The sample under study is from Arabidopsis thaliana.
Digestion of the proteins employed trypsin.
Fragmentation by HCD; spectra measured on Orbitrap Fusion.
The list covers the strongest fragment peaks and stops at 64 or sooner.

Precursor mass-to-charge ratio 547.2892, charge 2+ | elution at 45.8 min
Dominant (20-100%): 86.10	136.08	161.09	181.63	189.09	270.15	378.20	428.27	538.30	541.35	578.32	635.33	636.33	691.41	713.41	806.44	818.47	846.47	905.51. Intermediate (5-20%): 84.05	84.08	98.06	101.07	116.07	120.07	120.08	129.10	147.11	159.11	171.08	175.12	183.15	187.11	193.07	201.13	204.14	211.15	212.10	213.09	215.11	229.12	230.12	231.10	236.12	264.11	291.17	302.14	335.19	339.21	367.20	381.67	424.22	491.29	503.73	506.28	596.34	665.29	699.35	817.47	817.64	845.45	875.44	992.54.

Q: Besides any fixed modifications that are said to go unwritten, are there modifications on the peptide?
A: No, none.

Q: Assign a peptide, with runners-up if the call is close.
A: TSVDLSLSSGK
Probability: 99%

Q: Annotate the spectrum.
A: 147.11 is y1, 204.14 is y2, 291.17 is y3, 378.20 is y4, 491.29 is y5, 578.32 is y6, 691.41 is y7, 806.44 is y8, 905.51 is y9, 992.54 is y10, 189.09 is b2, 129.10 is y1-H2O, 187.11 is y2-NH3, 171.08 is b2-H2O, 270.15 is b3-H2O, 161.09 is a2, 538.30 is precursor-H2O++, 201.13 is LS internal, 215.11 is VD internal, 229.12 is DL internal, 302.14 is SVD internal, 84.08 is imm(K-NH3), 86.10 is imm(L/I)

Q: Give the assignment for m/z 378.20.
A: Ion: y4. m/z: 378.20. Corresponds to the last 4 residues (SSGK), charge 1+.

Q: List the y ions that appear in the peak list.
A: y1, y2, y3, y4, y5, y6, y7, y8, y9 and y10.

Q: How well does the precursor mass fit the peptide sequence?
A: Calc. m/z 547.2904, error -2.2 ppm.

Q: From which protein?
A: Methylthioribose-1-phosphate isomerase (At2g05830, Q9ZUG4), residues 288 to 298 (other genes whose proteins hold it: 4).